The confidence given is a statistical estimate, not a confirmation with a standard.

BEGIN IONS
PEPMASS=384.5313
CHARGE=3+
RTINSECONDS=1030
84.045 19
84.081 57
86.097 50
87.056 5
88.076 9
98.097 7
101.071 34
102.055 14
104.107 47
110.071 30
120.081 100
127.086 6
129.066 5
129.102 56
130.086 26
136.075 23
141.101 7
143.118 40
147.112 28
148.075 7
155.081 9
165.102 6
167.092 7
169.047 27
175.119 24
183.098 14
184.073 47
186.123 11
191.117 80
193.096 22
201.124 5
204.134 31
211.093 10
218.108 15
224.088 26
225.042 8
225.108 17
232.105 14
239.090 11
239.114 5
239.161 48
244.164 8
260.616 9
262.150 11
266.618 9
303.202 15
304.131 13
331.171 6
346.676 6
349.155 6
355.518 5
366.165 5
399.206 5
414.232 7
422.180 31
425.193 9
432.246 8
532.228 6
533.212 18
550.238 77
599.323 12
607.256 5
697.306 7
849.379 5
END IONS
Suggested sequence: SHTHGSLEVGK
How sure: 99%
Mass error: -0.9 ppm
Precursor neutral mass: 1150.572 Da
Order not fixed by the main ion series: H2-H4
Peak annotations: immonium K-NH3 (84.081) | y1-H2O (129.102) | immonium L/I (86.097) | y2 (204.134) | immonium H (110.071) | y1 (147.112) | y1-NH3 (130.086) | immonium E-H2O (84.045) | y3 (303.202) | immonium E (102.055) | b4²⁺ (232.105) | b6²⁺ (304.131) | y2-H2O (186.123) | b8²⁺ (425.193) | b5²⁺ (260.616) | y4 (432.246) | y4-H2O (414.232) | b6 (607.256) | b8 (849.379) | y10³⁺ (355.518)

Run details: Digested with trypsin. Spectra were acquired by HCD fragmentation.